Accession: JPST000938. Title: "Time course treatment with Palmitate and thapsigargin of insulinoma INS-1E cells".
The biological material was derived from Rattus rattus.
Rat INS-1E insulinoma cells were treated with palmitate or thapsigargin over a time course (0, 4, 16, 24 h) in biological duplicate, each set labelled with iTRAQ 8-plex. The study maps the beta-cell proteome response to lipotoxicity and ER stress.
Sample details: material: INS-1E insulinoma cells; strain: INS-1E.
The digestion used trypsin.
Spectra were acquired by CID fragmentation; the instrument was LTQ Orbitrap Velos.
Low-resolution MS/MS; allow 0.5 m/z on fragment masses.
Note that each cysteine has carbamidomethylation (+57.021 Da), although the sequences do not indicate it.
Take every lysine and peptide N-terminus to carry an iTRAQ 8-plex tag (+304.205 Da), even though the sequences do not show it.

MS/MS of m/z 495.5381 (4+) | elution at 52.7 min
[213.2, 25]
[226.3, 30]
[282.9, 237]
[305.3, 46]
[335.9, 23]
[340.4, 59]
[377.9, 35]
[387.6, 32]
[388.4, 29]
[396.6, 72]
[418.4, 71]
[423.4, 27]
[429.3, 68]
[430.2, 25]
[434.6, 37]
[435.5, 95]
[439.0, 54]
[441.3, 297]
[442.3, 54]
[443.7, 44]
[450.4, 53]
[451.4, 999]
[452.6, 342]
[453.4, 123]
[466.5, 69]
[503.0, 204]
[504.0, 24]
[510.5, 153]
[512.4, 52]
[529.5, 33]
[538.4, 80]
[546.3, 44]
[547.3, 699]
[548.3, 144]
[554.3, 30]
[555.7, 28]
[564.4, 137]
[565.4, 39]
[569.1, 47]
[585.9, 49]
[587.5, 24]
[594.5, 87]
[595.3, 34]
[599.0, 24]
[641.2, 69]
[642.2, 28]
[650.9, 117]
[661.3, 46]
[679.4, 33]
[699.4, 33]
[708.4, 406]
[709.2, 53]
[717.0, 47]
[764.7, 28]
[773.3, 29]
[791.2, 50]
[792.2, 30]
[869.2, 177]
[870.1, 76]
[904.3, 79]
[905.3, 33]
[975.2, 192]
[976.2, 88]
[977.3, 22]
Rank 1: LEPM[+15.9949]IAPDLDLK
Confidence: 0.99
Modified residues: oxidation on M4; Monoisotopic mass: 1978.1270 Da; Mass error: -1.9 ppm; Matched intensity: 51%; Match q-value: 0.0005; Protein: SEC23-interacting protein (Sec23ip, A6IA18); Order taken from the database: P3-I5, P7-D8
Annotation: y2 2+ = 282.9; b1 = 418.4; y1 = 451.4; y6 2+ = 503.0; y7 2+ = 538.4; b2 = 547.3; b2 iso1 = 548.3; y2 = 564.4; y2 iso1 = 565.4; b8 2+ = 594.5; b9 2+ = 650.9; y3 = 679.4; b10 2+ = 708.4; y10 2+ = 717.0